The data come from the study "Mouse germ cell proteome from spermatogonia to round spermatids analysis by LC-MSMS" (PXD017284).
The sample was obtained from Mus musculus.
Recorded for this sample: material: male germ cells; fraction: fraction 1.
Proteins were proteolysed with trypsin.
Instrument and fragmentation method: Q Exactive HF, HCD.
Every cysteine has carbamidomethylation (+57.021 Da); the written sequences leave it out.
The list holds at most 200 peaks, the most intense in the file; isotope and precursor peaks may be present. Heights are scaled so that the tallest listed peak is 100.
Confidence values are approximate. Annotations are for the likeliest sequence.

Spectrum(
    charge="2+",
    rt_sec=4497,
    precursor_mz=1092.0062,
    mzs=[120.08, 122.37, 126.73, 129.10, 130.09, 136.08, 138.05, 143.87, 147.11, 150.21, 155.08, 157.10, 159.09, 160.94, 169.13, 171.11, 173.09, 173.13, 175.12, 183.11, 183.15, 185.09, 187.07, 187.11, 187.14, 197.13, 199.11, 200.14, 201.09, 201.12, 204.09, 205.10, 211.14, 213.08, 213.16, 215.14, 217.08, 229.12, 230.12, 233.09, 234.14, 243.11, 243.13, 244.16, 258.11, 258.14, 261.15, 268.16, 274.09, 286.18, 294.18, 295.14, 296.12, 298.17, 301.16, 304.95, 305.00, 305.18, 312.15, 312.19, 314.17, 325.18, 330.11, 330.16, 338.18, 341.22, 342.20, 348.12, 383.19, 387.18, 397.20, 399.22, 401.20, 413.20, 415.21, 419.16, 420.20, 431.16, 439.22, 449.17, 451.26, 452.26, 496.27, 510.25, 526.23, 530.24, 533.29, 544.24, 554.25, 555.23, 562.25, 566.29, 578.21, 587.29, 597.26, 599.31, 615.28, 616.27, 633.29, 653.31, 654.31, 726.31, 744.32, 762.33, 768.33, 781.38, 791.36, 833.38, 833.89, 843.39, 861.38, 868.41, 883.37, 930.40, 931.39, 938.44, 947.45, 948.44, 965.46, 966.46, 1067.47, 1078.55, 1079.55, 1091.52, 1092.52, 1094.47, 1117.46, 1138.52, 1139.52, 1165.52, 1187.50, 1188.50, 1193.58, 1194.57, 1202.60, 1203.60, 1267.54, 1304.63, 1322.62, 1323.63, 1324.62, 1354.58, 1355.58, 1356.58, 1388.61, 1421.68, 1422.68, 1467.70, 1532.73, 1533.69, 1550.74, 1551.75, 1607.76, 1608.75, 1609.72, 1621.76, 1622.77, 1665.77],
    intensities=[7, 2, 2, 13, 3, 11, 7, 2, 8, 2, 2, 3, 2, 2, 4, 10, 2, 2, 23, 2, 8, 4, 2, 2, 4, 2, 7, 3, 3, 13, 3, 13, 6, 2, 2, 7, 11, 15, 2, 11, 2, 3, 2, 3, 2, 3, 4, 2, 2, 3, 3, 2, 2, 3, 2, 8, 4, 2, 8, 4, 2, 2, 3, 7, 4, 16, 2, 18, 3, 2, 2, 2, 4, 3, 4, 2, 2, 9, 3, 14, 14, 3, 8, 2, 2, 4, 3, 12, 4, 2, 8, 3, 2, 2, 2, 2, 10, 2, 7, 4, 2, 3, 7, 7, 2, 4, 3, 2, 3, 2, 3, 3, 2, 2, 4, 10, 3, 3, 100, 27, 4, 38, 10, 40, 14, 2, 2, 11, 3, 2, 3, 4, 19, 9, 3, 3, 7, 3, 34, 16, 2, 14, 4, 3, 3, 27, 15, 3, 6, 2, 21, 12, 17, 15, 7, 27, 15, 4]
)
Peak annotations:
175.12 → y1
338.18 → y2
451.26 → y3
566.29 → y4
781.38 → y6
868.41 → y7
965.46 → y8
1078.55 → y9
1193.58 → y10
1322.62 → y11
1421.68 → y12
1550.74 → y13
1621.76 → y14
233.09 → b2
348.12 → b3
449.17 → b4
562.25 → b5
633.29 → b6
762.33 → b7
947.45 → y8-H2O
948.44 → y8-NH3
1532.73 → y13-H2O
1533.69 → y13-NH3
330.11 → b3-H2O
431.16 → b4-H2O
544.24 → b5-H2O
615.28 → b6-H2O
744.32 → b7-H2O
843.39 → b8-H2O
205.10 → a2
157.10 → int(PS-CO)
173.09 → int(AE-CO)
183.15 → int(IP-CO)
185.09 → int(PS)
187.14 → int(TL-CO)
197.13 → int(TL-H2O)
201.09 → int(AE)
201.12 → int(EV-CO)
211.14 → int(IP)
215.14 → int(TL)
217.08 → int(DT)
229.12 → int(EV)
268.16 → int(TLA-H2O)
286.18 → int(TLA)
298.17 → int(IPS)
312.15 → int(DTL-H2O)
314.17 → int(LAE)
330.16 → int(DTL)
401.20 → int(DTLA)
413.20 → int(DIPS)
136.08 → Y immonium
230.12 → int(EV)+i
452.26 → y3+i
966.46 → y8+i
1079.55 → y9+i
1323.63 → y11+i
1324.62 → y11+2i
1422.68 → y12+i
1551.75 → y13+i
1622.77 → y14+i
Best candidate: TMDTLAEVEDIPSSQDLYR
Confidence in the match: 0.99
Mods: none
Theoretical neutral mass: 2182.0100 Da
Share of listed intensity explained: 61%
Bonds covered: 16 of 18
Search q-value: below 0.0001
Source protein: Dynein axonemal assembly factor 5 (Dnaaf5, B9EJR8)
Location: 540-558
Species: Mus musculus
Order taken from the database: T1-M2, S14-Q15